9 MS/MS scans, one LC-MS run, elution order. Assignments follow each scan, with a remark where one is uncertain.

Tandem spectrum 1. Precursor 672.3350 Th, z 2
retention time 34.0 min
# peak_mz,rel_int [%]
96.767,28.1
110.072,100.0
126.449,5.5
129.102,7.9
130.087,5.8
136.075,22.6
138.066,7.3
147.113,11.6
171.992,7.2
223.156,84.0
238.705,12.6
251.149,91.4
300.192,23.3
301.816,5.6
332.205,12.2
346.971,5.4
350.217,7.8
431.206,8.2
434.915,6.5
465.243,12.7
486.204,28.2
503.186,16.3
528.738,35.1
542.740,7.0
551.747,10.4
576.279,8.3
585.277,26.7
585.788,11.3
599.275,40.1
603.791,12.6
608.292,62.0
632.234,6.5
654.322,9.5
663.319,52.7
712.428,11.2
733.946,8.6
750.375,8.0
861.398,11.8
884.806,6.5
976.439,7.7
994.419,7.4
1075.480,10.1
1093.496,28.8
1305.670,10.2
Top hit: HLVDEPQNLIK with a calcium ion in place of two protons (+37.947 Da); the site is not settled
Confidence in the match: 90%
Next best: nothing close
Peaks accounted for:
ion	m/z
immonium H	110.072
y1-H2O	129.102
y1-NH3	130.087
y1	147.113
a2	223.156
b2	251.149
b3-H2O	332.205
b3	350.217
b8++	486.204
b4	503.186
b9++	542.740
b10++	599.275
b5	632.234
precursor-H2O++	663.319
y6	712.428
y8-H2O	976.439

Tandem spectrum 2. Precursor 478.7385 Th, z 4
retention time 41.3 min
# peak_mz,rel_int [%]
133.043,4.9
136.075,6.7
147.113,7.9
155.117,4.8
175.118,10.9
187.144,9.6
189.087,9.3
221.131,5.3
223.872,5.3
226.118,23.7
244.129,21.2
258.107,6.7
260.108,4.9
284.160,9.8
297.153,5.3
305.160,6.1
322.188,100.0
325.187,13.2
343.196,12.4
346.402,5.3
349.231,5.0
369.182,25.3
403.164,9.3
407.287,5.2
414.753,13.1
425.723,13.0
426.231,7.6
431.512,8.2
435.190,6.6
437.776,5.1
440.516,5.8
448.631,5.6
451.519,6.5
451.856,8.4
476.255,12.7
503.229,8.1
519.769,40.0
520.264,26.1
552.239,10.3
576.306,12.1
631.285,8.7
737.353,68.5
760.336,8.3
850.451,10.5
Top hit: DKVC(cam)QELSTLGKDDFR picked at isotope +1
Confidence in the match: 99%
Next best: nothing close
Peaks accounted for:
ion	m/z
immonium C(cam)	133.043
y1	175.118
internal ST	189.087
b2-H2O	226.118
b2	244.129
internal QE	258.107
internal VC(cam)	260.108
y2-NH3	305.160
y2	322.188
b3-H2O	325.187
b3	343.196
y6++	369.182
y7++	425.723
y8++	476.255
b4	503.229
y9++	519.769
y4	552.239
y10++	576.306
b5	631.285
y6	737.353
b6	760.336
y7	850.451

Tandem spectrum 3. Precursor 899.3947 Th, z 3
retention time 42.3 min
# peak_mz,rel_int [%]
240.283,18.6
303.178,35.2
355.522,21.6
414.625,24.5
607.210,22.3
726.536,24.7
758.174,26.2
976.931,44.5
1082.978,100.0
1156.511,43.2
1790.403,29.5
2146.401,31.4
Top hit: TPANFPDAGLEMNYC(cam)RNPDNDQR picked at isotope +1
Confidence in the match: 60%
Next best: something unlisted (confidence 40%)
Peaks accounted for:
ion	m/z
y2	303.178
y16++	976.931
y18++	1082.978
y19++	1156.511

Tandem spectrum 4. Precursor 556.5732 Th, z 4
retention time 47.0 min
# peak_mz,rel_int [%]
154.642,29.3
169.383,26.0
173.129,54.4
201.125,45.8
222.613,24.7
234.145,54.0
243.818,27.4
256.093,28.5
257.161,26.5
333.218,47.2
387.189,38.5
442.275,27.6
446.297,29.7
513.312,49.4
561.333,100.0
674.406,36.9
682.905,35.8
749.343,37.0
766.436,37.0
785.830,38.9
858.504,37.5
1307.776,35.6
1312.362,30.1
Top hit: GSELLKKPPVSVEPSLDIVSK picked at isotope +1
Confidence in the match: 90%
Next best: nothing close
Peaks accounted for:
ion	m/z
internal SL-CO	173.129
internal SL	201.125
y2	234.145
b3-H2O	256.093
y3	333.218
b4	387.189
y4	446.297
y5	561.333
y6	674.406
b13++	682.905
b15-NH3++	766.436
y8	858.504

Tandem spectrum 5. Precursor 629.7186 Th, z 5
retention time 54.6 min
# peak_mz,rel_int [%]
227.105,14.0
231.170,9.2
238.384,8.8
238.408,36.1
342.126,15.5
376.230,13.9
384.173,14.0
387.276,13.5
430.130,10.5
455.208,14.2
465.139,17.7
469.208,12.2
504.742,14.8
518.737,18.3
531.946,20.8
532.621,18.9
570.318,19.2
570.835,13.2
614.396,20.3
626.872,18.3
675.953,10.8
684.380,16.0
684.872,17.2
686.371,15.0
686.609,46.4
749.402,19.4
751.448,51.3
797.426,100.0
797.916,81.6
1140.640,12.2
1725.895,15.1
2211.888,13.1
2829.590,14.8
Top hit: WSQPPTC(cam)LHAC(cam)VIPEDIMEKHNIVLR picked at isotope +1
Confidence in the match: 90%
Next best: nothing close
Peaks accounted for:
ion	m/z
internal PED	342.126
y6++	376.230
b3-H2O	384.173
y3	387.276
internal IPED	455.208
y13+++	531.946
y9++	570.318
y5	614.396
y10++	626.872
y11++	684.380
y6	751.448
y13++	797.426

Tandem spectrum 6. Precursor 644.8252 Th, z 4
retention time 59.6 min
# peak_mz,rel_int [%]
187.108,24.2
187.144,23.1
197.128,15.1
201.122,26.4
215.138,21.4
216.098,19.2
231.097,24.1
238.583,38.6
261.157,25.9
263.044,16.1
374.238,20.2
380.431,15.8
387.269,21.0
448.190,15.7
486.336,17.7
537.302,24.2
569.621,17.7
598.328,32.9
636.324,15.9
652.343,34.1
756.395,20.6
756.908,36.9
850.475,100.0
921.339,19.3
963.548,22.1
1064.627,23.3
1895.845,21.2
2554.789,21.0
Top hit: SVTEFNGDTITNTMTLGDIVYKR picked at isotope +1
Confidence in the match: 85%
Next best: something unlisted (confidence 15%)
Peaks accounted for:
ion	m/z
b2	187.108
y10++	598.328
y13++	756.395
y7	850.475
y8	963.548

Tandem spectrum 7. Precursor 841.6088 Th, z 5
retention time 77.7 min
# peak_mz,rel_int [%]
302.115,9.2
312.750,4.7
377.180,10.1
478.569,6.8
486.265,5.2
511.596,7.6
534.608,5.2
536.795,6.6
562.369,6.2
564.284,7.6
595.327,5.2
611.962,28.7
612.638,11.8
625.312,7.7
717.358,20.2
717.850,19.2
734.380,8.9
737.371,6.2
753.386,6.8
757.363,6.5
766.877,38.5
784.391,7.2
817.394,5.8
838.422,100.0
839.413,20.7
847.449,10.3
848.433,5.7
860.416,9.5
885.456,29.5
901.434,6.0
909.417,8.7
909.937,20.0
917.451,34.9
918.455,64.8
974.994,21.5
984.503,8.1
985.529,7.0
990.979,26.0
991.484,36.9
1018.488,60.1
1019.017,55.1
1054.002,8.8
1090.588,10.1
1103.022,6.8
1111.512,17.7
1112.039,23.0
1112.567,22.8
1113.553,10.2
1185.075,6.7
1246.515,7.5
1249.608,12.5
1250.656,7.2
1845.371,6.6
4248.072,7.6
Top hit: RNPQTHLKDPDMVWDFWSLC(cam)PESLHQVTFLFSDR picked at isotope +2
Confidence in the match: 99%
Next best: nothing close
Peaks accounted for:
ion	m/z
internal WD	302.115
y3	377.180
b12+++	478.569
b13+++	511.596
b9-H2O++	536.795
b15+++	611.962
y15+++	612.638
y10++	625.312
b12++	717.358
b6	734.380
b13++	766.877
y6	784.391
y14++	838.422
b7	847.449
y7	885.456
y15-NH3++	909.937
b15++	917.451
y15++	918.455
y16++	974.994
y8	984.503
b16++	990.979
b16++ iso1	991.484
y17++	1018.488
b9	1090.588
y18-NH3++	1103.022
y9	1112.567
y19++	1185.075
y10	1249.608
y30-NH3++	1845.371

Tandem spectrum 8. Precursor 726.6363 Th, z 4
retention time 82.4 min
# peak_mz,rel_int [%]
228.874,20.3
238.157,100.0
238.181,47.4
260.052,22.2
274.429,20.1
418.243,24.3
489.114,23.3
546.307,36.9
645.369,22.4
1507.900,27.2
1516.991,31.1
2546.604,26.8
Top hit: NYQVWTSLLDWLKPNSQLAVQGVSR picked at isotope +1
Confidence in the match: 55%
Next best: something unlisted (confidence 45%)
Peaks accounted for:
ion	m/z
y4	418.243
y5	546.307
y6	645.369

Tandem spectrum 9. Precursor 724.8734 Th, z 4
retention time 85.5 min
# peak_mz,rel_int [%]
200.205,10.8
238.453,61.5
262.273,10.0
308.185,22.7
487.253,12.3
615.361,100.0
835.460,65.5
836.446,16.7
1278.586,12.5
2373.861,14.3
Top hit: IAPSFAVESMEDALKAADTIGYPVMIR picked at isotope +1
Confidence in the match: 60%
Next best: something unlisted (confidence 40%)
Peaks accounted for:
ion	m/z
y5++	308.185
y5	615.361
y7	835.460

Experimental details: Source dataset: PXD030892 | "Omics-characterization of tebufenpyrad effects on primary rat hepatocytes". Sample: Rattus norvegicus. Experimental condition: treatment: vehicle (DMSO); dose: 0 µM (1% DMSO); time: 24 h. The digestion used trypsin. The experiment used Q Exactive as its mass spectrometer.